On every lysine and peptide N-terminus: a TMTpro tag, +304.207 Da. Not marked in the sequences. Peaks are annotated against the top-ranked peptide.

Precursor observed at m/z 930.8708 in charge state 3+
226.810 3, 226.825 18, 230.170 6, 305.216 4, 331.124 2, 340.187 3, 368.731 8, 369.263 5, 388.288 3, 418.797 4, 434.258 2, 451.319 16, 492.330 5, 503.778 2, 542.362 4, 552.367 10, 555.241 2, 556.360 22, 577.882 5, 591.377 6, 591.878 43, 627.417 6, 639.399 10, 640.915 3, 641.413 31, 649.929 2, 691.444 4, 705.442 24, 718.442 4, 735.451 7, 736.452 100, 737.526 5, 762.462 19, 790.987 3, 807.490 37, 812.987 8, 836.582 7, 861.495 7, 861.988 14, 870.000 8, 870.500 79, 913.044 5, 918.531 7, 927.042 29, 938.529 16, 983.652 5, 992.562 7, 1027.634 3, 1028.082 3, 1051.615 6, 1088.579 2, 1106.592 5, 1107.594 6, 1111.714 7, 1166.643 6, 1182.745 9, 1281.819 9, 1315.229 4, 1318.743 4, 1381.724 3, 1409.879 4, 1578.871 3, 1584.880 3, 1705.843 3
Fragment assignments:
451.319: y1 +K
552.367: y2 +T
639.399: y3 +S
736.452: y4 +P
368.731: y4^2
807.490: y5 +A
938.529: y6 +M
1051.615: y7 +L
1166.643: y8 +D
1381.724: y10 +NT
369.263: b1^2 +K
836.582: b2 +V
418.797: b2^2
983.652: b3 +F
492.330: b3^2
1111.714: b4 +Q
556.360: b4^2
1182.745: b5 +A
591.878: b5^2
1281.819: b6 +V
641.413: b6^2
1409.879: b7 +Q
705.442: b7^2
762.462: b8^2 +N
812.987: b9^2 +T
870.500: b10^2 +D
927.042: b11^2 +L
992.562: b12^2 +M
1028.082: b13^2 +A
718.442: y4-H2O
861.495: b10-H2O^2
861.988: b10-NH3^2
918.531: b11-NH3^2
331.124: internal NTD
305.216: whole tag
Top hit: KVFQAVQNTDLMAPSTK 0.99
Modified residues: only the fixed ones; Elemental formula: C106[13C]21H211N25[15N]6O35S; Theoretical neutral mass: 2789.5931 Da; Error: -0.9 ppm; Explained intensity: 81%; Bond coverage: 16 of 16; Precursor neutral mass: 2789.591 Da; Residues the ladder does not order: none

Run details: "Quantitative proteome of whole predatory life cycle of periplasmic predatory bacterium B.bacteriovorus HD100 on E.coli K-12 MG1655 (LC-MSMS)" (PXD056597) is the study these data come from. The sample derives from Bdellovibrio bacteriovorus HD100. Sample conditions: strain: HD100 and K-12 MG1655; material: cell pellet; genotype: wild type; medium: Ca/HEPES buffer. Enzyme: trypsin. Acquisition was done on Orbitrap Fusion Lumos.